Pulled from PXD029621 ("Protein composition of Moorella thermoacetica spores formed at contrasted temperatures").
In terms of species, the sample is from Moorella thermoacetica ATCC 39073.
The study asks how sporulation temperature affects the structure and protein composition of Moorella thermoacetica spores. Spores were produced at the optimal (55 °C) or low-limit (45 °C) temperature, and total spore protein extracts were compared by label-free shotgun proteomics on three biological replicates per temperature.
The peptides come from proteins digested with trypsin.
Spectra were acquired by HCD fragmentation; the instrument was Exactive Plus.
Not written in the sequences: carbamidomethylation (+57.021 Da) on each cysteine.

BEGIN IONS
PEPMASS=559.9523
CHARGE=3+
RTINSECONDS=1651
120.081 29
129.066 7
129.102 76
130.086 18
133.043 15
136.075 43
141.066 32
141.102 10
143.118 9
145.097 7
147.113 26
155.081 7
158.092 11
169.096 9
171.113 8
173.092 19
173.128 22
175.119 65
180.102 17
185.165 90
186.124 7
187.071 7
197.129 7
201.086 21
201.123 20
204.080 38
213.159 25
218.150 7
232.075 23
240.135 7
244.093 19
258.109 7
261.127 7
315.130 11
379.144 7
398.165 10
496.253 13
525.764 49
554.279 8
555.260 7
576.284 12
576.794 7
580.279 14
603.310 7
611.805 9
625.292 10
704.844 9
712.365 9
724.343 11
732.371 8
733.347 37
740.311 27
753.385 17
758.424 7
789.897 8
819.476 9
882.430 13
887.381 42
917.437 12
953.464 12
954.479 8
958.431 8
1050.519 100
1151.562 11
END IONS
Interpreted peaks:
  1050.519 y9
  185.165 a2
  175.119 y1
  525.764 y9^2
  136.075 immonium Y
  733.347 y14^2
  213.159 b2
  201.086 internal Q[Deamidated]A
  173.092 internal AT
  244.093 internal GGQ[Deamidated]
  753.385 y6
  882.430 y7
  496.253 y4
  576.284 y10^2
  953.464 y8
  1151.562 y10
  158.092 y1-NH3
  724.343 y14-H2O^2
  315.130 internal GGQ[Deamidated]A
  625.292 y5
  141.102 internal PA-CO
  611.805 y11^2
  169.096 internal PA
  704.844 y13^2
  143.118 internal LG-CO
  789.897 y15^2
  554.279 p-NH3^3
  171.113 internal LG
  187.071 internal GQ[Deamidated]
  145.097 internal AT-CO
  258.109 internal GQ[Deamidated]A
  155.081 internal AT-H2O
Candidate peptides:
1) VLGGQ[Deamidated]ATPAEKETYGR [high, 95%]
Modifications: deamidation on Q5
Explained intensity: 56%
Bond coverage: 12 of 15
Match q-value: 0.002
Neutral mass: 1676.835 Da